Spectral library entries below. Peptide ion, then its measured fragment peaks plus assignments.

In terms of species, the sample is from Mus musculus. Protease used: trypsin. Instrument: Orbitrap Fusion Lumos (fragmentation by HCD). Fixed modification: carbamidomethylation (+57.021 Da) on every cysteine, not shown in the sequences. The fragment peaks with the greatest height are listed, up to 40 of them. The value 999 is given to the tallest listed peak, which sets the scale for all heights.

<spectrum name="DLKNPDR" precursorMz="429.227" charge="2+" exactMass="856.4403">
<moz>129.1022 141.1023 149.0450 158.0926 175.1191 183.1131 201.1237 202.0825 208.1087 212.1032 213.0879 226.1189 229.1200 242.1869 243.1458 244.1662 273.1202 283.1407 299.6647 306.6596 315.1733 327.1633 341.0199 356.2294 359.0296 370.1729 371.7146 376.7072 387.1997 467.1899 471.2583 483.2333 484.2163 501.2428 512.2110 543.2887 598.3205 612.3113 629.3365 640.3057</moz>
<rel>906 44 39 34 490 63 661 72 43 60 40 61 41 39 35 93 55 36 36 72 192 32 44 35 284 124 53 36 713 37 54 35 217 999 33 35 41 69 628 55</rel>
<label>"" "" "" "y1-NH3" "y1" "" "a2" "" "" "internal-NP" "internal-PD" "" "b2" "internal-LK" "internal-KN" "" "y2-NH3" "" "" "y5-NH3++" "y5++" "" "" "internal-LKN" "" "y3-NH3" "y6++" "" "y3" "" "b4" "y4-H2O" "y4-NH3" "y4" "" "" "" "y5-NH3" "y5" ""</label>
</spectrum>
Estimated probability: 0.99

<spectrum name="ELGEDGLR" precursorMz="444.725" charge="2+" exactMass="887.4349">
<moz>129.0661 129.1024 130.0865 141.0661 147.1132 153.1026 158.0928 159.0768 170.0454 171.0226 175.1194 187.0718 197.1290 215.1398 225.1242 243.1349 253.0943 284.0894 288.2045 302.0996 303.2138 306.1461 314.6582 328.1992 345.2264 403.2315 416.3000 442.2430 460.2536 517.2761 518.2791 531.3275 571.2855 589.2964 611.2808 628.3059 629.2866 646.3171 660.3569 759.3998</moz>
<rel>33 61 24 78 33 28 41 84 35 26 200 169 399 447 167 27 25 29 81 32 34 48 24 30 572 39 123 26 481 25 27 153 96 112 36 134 45 999 27 55</rel>
<label>"" "" "" "" "" "" "y1-NH3" "internal-GE-CO" "" "" "y1" "internal-GE" "" "a2" "b2-H2O" "b2" "" "internal-GED-H2O" "y2" "internal-GED" "" "" "y6-H2O++" "y3-NH3" "y3" "" "" "y4-H2O" "y4" "" "" "" "y5-H2O" "y5" "" "y6-H2O" "y6-NH3" "y6" "" "y7"</label>
</spectrum>
Estimated probability: 0.99

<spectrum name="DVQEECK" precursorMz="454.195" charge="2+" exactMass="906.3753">
<moz>129.1019 130.0858 133.0429 136.0754 142.0862 147.1126 169.0968 183.1489 187.1076 209.1026 211.1448 226.1550 244.1658 249.1603 307.1445 312.1313 319.1987 338.1440 357.2492 383.1699 418.1776 436.1894 456.2553 484.2141 486.2325 543.2828 547.2120 565.2321 612.2996 630.3225 631.3250 633.2958 650.3306 675.2781 676.2607 693.2844 743.3975 744.4037 761.3901 779.3969</moz>
<rel>248 78 24 504 23 135 30 84 248 33 64 96 999 191 93 68 44 28 40 77 47 34 31 24 137 24 29 28 22 115 202 28 23 35 70 47 30 103 44 24</rel>
<label>"y1-H2O" "y1-NH3" "imm. C(cam)" "" "" "y1" "" "" "a2" "" "" "" "" "" "y2" "" "" "y5-H2O++" "" "" "y3-H2O" "y3" "" "" "" "" "y4-H2O" "y4" "" "" "" "" "" "y5-H2O" "y5-NH3" "y5" "" "" "" ""</label>
</spectrum>
Estimated probability: 0.99

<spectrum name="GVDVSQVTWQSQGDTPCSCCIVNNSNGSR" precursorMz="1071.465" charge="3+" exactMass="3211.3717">
<moz>157.0968 175.1187 187.1078 216.0984 230.0962 258.0913 272.1249 315.1501 319.1714 345.1270 371.1922 416.2012 433.2184 520.2493 634.2942 731.3139 748.3352 750.3083 812.8343 813.3436 847.4011 858.4183 960.4830 986.4970 1099.5817 1100.5782 1120.5146 1170.6205 1171.6187 1280.5414 1284.7131 1367.5770 1368.5773 1371.7375 1528.6073 1554.8192 1555.8124 1624.6486 1625.6541 1715.8386</moz>
<rel>109 148 119 229 113 193 329 126 156 110 121 136 124 223 276 140 788 106 155 178 665 167 267 253 151 176 278 231 305 180 121 264 295 110 144 384 999 370 517 151</rel>
<label>"b2" "y1" "internal-VS" "internal-SQ" "internal-PC-CO" "internal-PC" "b3" "" "y3" "" "b4" "" "y4" "y5" "y6" "y7-NH3" "y7" "" "y14++" "" "y8" "" "y9" "" "" "" "y10" "" "" "y11" "" "y12" "y12 M+1" "" "" "" "" "y14" "y14 M+1" ""</label>
</spectrum>
Estimated probability: 0.99

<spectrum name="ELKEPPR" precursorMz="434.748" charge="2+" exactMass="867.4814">
<moz>120.0809 129.1023 158.0928 175.1192 195.1133 197.1288 209.0926 212.1398 213.1241 215.1396 225.1236 240.1347 241.1194 242.1869 243.1347 255.1463 258.1452 272.1728 286.1412 303.2132 305.1721 309.1913 313.6857 351.2150 352.1991 353.2188 369.2255 416.7376 425.7447 454.2678 464.2513 480.2580 481.2437 482.2626 498.2684 500.2715 508.2523 609.3399 626.3624 739.4496</moz>
<rel>17 536 13 203 37 90 12 31 34 226 16 45 16 26 12 58 23 58 27 13 51 23 85 64 77 23 999 19 77 26 50 95 15 150 310 24 12 14 308 19</rel>
<label>"" "" "y1-NH3" "y1" "internal-PP" "" "" "" "" "a2" "b2-H2O" "internal-KE-H2O" "" "internal-LK" "b2" "y2-NH3" "internal-KE" "y2" "" "" "y5-NH3++" "" "y5++" "y3-H2O" "y3-NH3" "b3-H2O" "y3" "" "p-H2O++" "" "" "y4-H2O" "y4-NH3" "b4-H2O" "y4" "b4" "" "y5-NH3" "y5" "y6"</label>
</spectrum>
Estimated probability: 0.99